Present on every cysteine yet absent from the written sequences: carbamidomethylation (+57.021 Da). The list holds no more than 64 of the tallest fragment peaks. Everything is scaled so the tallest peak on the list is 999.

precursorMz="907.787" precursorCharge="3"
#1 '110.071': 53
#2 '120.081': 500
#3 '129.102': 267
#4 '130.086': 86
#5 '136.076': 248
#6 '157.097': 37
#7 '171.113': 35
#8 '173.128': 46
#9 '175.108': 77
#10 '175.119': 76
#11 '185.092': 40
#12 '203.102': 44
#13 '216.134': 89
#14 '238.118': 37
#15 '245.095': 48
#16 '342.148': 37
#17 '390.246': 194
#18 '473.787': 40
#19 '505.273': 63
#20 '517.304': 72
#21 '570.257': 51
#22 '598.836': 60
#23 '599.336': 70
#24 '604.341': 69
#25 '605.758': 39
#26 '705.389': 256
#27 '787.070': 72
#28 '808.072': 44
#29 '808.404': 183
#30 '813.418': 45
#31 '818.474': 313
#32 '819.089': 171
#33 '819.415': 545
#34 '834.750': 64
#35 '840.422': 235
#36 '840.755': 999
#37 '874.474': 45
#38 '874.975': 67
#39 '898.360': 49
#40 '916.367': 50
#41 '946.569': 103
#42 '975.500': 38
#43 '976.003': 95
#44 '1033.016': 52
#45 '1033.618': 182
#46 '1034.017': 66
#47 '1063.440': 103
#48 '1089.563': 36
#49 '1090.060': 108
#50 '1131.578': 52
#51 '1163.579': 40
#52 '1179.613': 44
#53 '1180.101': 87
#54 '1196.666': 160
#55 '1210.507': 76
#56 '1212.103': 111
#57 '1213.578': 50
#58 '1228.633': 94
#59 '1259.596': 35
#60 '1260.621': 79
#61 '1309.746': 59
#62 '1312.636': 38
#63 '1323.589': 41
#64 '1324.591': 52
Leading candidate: TTPPM[Oxidation]LDSDGSFFLYSKLTVDKSR, high
Chemical formula: C121H189N29O40S | Matched intensity: 42% | Residues whose order the peaks leave open: P4-M5, S8-D9, G10-F13, K22-S23
Ion assignments: 175.12 = y1; 390.25 = y3; 505.27 = y4; 604.34 = y5; 705.39 = y6; 818.47 = y7; 946.57 = y8; 473.79 = y8++; 517.30 = y9++; 1196.67 = y10; 598.84 = y10++; 1309.75 = y11; 874.47 = y15++; 975.50 = y17++; 1033.02 = y18++; 1089.56 = y19++; 808.07 = y21+++; 840.42 = y22+++; 203.10 = b2; 185.09 = b2-H2O; 175.11 = a2; 342.15 = int PPM[Oxidation]; 570.26 = int PPM[Oxidation]LD; 120.08 = imm. F; 136.08 = imm. Y; 599.34 = y10++ isotope; 874.98 = y15++ isotope

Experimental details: The origin of the sample is Homo sapiens. Conditions of this sample: material: B cell receptor immunoglobulin (gel band); isotype: IgG. Digestion enzyme: trypsin. Instrument | Orbitrap Exploris 480.